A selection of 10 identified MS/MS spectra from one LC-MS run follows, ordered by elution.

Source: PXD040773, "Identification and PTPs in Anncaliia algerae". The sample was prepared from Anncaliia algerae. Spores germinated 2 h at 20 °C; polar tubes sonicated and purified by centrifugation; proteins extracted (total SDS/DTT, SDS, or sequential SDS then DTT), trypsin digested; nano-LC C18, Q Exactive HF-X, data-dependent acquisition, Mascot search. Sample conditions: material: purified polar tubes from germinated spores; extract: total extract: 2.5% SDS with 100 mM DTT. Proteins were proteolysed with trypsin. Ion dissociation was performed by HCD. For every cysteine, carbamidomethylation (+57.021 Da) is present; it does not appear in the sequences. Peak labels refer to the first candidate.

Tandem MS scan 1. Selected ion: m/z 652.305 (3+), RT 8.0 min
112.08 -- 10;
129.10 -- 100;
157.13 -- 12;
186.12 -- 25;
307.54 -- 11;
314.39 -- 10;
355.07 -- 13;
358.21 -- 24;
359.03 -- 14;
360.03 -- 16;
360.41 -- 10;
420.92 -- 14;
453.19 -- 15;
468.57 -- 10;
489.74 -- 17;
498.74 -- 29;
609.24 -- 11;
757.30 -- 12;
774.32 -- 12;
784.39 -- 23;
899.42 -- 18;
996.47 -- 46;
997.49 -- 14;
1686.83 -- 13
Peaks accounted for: 129.10: y1-H2O; 996.47: y10; 498.74: y10 2+; 186.12: internal-GK; 358.21: y4; 784.39: y8; 899.42: y9; 489.74: y10-H2O 2+; 453.19: b5; 774.32: b8; 757.30: b8-NH3; 609.24: b7-H2O
Candidate peptides:
1. SGGNHSSFGKPDSTTHGGPK, probable, 90%

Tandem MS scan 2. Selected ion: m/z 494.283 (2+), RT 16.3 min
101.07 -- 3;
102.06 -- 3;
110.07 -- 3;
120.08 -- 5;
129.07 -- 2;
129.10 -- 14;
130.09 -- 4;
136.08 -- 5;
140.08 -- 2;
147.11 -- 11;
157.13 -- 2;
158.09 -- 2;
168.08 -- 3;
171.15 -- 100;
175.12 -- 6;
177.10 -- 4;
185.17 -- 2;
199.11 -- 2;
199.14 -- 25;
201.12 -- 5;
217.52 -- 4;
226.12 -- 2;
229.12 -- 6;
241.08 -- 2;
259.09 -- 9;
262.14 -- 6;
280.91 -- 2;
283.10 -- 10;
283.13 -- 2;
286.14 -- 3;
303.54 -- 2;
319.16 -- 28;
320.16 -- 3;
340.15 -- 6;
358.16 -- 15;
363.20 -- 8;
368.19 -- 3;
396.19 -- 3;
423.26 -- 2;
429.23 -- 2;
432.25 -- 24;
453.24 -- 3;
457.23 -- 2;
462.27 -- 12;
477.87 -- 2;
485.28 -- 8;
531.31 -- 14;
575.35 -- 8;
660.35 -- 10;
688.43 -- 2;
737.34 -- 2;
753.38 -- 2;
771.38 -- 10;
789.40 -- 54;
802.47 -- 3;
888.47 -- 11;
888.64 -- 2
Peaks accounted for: 462.27: y4; 283.10: b3-NH3; 575.35: y5; 363.20: y3; 485.28: precursor-H2O 2+; 175.12: y1; 802.47: y7; 101.07: a1; 396.19: b4-NH3; 168.08: b2-H2O; 688.43: y6; 158.09: a2
Candidate peptides:
1. QGNLLVSTR, probable, 90%
Likely interfering peptide: VVEEVIGDK, charge 2, m/z 494.27; its peaks: 147.11: y1; 199.14: b2; 262.14: y2; 319.16: y3; 432.25: y4; 531.31: y5; 660.35: y6; 789.40: y7; 888.47: y8

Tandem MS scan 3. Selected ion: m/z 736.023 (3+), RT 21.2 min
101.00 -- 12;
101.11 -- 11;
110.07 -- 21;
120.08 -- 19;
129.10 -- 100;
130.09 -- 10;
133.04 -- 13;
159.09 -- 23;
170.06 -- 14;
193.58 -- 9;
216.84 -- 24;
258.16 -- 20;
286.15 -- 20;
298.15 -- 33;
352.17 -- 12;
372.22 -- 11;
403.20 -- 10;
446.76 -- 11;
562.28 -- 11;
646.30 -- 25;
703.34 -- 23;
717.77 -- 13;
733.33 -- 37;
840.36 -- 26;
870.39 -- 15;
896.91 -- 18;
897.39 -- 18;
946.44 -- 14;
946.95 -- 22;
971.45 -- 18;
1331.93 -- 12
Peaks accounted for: 129.10: y1-H2O; 733.33: y8; 298.15: b2-NH3; 840.36: y16 2+; 646.30: y7; 159.09: immonium W; 946.95: y18 2+ isotope; 110.07: immonium H; 258.16: internal-WV-CO; 286.15: internal-WV; 971.45: y10; 896.91: y17 2+; 870.39: y9; 946.44: y18 2+; 133.04: immonium C(cam); 372.22: y4; 101.11: a1; 130.09: y1-NH3
Candidate peptides:
1. KWVIGSQYCLTHSGCGPGAK, probable, 90%

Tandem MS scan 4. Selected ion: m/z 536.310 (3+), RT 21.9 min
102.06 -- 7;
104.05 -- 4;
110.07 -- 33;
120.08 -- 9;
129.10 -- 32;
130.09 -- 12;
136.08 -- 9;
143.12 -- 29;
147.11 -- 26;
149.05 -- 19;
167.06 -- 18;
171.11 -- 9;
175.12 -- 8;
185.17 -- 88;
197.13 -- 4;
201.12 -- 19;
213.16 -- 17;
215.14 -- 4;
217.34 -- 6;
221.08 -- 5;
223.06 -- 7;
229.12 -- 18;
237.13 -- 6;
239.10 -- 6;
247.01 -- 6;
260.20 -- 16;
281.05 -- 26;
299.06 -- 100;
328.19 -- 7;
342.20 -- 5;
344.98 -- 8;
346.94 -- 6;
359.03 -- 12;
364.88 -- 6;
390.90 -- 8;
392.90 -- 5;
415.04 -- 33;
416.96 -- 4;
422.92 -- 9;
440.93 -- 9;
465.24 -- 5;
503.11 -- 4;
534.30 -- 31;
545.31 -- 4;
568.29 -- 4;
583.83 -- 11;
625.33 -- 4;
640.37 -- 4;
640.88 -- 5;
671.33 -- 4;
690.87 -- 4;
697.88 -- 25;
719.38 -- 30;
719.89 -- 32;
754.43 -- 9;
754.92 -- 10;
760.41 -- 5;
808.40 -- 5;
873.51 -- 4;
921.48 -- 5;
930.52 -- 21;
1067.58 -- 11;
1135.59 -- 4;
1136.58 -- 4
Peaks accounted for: 185.17: a2; 110.07: immonium H; 129.10: y1-H2O; 534.30: y9 2+; 147.11: y1; 697.88: y12 2+; 930.52: y8; 213.16: b2; 260.20: y2; 130.09: y1-NH3; 583.83: y10 2+; 1067.58: y9; 754.43: y13 2+; 328.19: b3; 102.06: immonium E; 760.41: y6; 342.20: internal-IDI; 465.24: internal-DIVH; 640.37: y11 2+; 873.51: y7
Candidate peptides:
1. VIDIVHGINKEEIK, secure, 99%

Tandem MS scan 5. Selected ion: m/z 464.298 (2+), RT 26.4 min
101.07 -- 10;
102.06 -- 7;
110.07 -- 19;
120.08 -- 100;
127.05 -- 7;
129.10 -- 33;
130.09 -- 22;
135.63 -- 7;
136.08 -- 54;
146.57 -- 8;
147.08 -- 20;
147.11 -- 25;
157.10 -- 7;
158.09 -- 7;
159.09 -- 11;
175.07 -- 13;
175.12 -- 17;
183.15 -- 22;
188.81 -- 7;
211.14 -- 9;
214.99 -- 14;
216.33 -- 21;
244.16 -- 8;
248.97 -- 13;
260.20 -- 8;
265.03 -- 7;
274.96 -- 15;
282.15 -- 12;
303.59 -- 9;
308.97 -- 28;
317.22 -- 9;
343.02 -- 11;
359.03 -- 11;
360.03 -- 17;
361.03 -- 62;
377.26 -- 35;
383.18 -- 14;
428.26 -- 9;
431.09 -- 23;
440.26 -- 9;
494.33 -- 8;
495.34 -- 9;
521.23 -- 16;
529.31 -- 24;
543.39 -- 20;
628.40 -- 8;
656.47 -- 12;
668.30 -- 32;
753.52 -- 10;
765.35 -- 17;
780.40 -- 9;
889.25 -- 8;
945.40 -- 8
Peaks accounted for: 377.26: y7 2+; 129.10: y1-H2O; 147.11: y1; 130.09: y1-NH3; 147.08: a2; 543.39: y5; 175.07: b2; 656.47: y6; 753.52: y7; 317.22: y3; 260.20: y2
Candidate peptides:
1. SSPLLIGIK, secure, 99%

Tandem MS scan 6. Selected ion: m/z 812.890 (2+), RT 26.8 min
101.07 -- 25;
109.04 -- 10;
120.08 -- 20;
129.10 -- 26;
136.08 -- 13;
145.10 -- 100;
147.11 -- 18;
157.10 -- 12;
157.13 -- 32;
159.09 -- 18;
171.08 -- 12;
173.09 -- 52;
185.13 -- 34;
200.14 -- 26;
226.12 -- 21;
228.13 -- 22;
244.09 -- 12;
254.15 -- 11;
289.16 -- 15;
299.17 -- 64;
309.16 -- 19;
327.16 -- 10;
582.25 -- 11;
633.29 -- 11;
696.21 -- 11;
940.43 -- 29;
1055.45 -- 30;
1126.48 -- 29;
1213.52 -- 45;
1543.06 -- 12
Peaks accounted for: 299.17: b3; 1213.52: y12; 185.13: b2; 157.13: a2; 1055.45: y10; 1126.48: y11; 940.43: y9; 289.16: y3; 136.08: immonium Y; 244.09: internal-ADG
Candidate peptides:
1. ALNISADGSLCAYGGR, probable, 90%

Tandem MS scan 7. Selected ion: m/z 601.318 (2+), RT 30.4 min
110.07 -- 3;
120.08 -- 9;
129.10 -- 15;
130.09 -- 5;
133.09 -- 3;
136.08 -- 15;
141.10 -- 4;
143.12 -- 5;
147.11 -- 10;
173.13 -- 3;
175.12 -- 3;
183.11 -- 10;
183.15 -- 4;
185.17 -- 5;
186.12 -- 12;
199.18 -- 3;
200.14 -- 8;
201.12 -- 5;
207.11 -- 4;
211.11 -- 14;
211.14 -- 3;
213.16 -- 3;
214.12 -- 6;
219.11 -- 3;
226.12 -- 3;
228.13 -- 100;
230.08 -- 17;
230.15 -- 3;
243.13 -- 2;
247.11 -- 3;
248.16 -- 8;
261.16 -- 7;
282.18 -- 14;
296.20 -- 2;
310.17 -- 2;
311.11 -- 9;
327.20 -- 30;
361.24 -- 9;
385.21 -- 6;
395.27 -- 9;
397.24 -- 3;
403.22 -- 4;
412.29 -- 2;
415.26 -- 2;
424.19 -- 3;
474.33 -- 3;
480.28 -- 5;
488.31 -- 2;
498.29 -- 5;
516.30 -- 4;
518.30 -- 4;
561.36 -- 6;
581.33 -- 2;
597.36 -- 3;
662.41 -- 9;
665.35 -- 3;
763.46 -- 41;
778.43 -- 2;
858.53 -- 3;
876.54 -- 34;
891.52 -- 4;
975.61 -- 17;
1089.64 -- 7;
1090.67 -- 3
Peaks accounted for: 136.08: immonium Y; 129.10: y1-H2O; 147.11: y1; 120.08: immonium F; 311.11: b2; 261.16: y2; 130.09: y1-NH3; 518.30: y5; 891.52: y8; 665.35: y6; 247.11: b2-CH4SO; 424.19: b3; 778.43: y7
Candidate peptides:
1. YM(ox)LLFSGINK, probable, 90%
Likely interfering peptide: INVLTTSLLTK, charge 2, m/z 601.87; its peaks: 228.13: b2; 248.16: y2; 327.20: b3; 361.24: y3; 474.33: y4; 561.36: y5; 662.41: y6; 763.46: y7; 876.54: y8; 975.61: y9

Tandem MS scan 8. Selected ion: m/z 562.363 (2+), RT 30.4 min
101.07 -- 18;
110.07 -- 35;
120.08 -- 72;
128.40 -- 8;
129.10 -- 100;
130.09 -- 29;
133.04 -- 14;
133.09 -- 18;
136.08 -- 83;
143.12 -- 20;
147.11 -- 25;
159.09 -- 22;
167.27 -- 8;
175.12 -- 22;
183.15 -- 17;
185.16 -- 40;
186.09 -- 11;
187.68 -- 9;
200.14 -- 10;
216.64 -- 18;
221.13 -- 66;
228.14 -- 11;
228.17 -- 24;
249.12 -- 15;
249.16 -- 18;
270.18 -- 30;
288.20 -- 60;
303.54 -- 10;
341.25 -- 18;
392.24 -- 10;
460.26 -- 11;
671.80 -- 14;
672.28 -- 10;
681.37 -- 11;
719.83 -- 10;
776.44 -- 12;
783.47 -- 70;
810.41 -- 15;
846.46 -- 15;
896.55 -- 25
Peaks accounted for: 783.47: y7; 288.20: y2; 896.55: y8; 228.17: b2; 175.12: y1; 341.25: b3; 392.24: y7 2+
Candidate peptides:
1. VKLPLGIDIR, probable, 90%

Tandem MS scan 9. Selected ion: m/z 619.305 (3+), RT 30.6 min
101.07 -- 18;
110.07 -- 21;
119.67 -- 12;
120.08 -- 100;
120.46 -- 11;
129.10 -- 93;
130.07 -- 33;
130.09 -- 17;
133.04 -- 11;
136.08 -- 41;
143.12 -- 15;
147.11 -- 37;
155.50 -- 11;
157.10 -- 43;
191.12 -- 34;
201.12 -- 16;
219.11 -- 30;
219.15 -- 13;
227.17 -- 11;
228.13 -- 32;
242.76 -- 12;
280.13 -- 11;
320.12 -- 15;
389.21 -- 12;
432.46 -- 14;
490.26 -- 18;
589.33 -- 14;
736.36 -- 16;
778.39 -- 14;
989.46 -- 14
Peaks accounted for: 120.08: immonium F; 129.10: a2; 157.10: b2; 147.11: y1; 191.12: internal-AF-CO; 228.13: b3; 219.11: internal-AF; 490.26: y4; 101.07: immonium Q; 130.09: y1-NH3; 201.12: internal-VT; 736.36: y6; 320.12: internal-FDG; 589.33: y5; 389.21: y3
Candidate peptides:
1. GVAFAFDGINQM(ox)VTNQK, probable, 90%

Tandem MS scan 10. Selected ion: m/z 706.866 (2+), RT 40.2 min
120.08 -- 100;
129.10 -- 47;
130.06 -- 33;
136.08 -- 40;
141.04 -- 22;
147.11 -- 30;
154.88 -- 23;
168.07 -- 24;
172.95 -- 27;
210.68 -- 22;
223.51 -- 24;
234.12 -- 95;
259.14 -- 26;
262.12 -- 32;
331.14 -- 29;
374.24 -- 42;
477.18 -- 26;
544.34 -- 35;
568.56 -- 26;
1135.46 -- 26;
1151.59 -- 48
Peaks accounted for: 120.08: immonium F; 234.12: a2; 1151.59: y11; 129.10: y1-H2O; 374.24: y4; 544.34: y6; 262.12: b2; 147.11: y1; 331.14: b3-H2O
Candidate peptides:
1. NFSFEMLGIGGLK, probable, 90%